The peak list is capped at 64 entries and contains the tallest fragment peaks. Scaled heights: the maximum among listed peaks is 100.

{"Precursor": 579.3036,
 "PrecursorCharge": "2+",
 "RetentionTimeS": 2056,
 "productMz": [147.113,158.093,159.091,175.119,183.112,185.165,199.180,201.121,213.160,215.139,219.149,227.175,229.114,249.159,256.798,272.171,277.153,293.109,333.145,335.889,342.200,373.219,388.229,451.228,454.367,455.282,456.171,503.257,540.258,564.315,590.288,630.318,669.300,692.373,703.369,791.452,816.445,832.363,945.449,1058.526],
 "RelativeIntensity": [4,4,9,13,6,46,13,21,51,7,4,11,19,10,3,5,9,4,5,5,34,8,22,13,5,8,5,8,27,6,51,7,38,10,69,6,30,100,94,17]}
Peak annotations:
m/z 175.119: y1 +R
m/z 540.258: y4 +YMA
m/z 669.300: y5 +E
m/z 832.363: y6 +Y
m/z 945.449: y7 +I
m/z 1058.526: y8 +L
m/z 213.160: b2 +VL
m/z 158.093: y1-NH3
m/z 185.165: a2
m/z 199.180: internal LI-CO
m/z 227.175: internal LI
m/z 249.159: internal IY-CO
m/z 277.153: internal IY
m/z 456.171: internal YEY
Rank 1: VLIYEYMAR
Conf.: almost certain
Mods: none; Molecular formula: C54H84N12O14S; Share of listed intensity explained: 54%; Cleavages seen: 6 of 8; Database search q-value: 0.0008; Order not shown by the fragments: Y6-A8

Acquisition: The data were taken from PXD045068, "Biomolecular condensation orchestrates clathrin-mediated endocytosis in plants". The sample comes from Arabidopsis thaliana. The study asks how the disordered TPLATE complex subunits AtEH1 and AtEH2 drive biomolecular condensation during clathrin-mediated endocytosis in plants. Proximity labelling with AtEH1 fused to TurboID in Arabidopsis cell suspension cultures identified proximal proteins, compared against a large set of TurboID experiments with unrelated baits. Sample conditions: strain: PSB-D; material: cell suspension culture. Protease: trypsin. Measured on Q Exactive.